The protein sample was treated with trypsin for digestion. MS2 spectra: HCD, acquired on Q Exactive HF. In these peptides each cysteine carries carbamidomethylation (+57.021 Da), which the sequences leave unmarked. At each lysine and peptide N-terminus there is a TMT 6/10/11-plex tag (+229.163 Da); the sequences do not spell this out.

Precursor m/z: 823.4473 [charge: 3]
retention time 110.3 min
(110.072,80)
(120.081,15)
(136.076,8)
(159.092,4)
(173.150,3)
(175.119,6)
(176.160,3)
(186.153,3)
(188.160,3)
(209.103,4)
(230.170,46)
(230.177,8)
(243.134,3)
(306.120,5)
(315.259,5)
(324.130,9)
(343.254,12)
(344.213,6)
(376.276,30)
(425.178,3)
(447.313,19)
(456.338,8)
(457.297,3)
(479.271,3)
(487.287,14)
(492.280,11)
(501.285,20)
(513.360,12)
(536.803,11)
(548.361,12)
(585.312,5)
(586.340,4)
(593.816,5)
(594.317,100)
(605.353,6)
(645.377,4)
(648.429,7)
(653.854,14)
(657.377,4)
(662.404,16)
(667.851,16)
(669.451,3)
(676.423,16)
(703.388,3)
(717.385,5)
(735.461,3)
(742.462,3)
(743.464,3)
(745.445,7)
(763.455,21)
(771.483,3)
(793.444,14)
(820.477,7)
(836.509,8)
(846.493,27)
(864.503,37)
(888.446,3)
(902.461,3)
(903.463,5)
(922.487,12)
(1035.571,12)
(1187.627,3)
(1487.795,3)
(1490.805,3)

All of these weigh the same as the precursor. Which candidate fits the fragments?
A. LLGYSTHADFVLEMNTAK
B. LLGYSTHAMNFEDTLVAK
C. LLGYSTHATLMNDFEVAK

A
Matched b and y ions by option: 19 for A, 10 for B and 10 for C.

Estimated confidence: very strong, 99%
Peaks accounted for: immonium H 110.072, immonium F 120.081, immonium Y 136.076, internal-HA 209.103, whole tag 230.170, internal-LE 243.134, a1 315.259, internal-HAD 324.130, b1 343.254, y1 376.276, internal-THAD 425.178, y2 447.313, b2 456.338, b7-H2O++ 492.280, b7++ 501.285, b3 513.360, b8++ 536.803, y3 548.361, b9-H2O++ 585.312, b9++ 594.317, y4-NH3 645.377, a4 648.429, y4 662.404, b10++ 667.851, b4 676.423, b11++ 717.385, a5 735.461, b5-H2O 745.445, b5 763.455, y5 793.444, a6 836.509, b6-H2O 846.493, b6 864.503, y14-NH3++ 888.446, y6 922.487, y7 1035.571, b9 1187.627
Apparently also in the isolation window: NLEAMNPPLFLR, 2+, precursor 822.46. Ions: y1 175.119, b2 457.297, b3 586.340, b4 657.377, y6 742.462, b6 902.461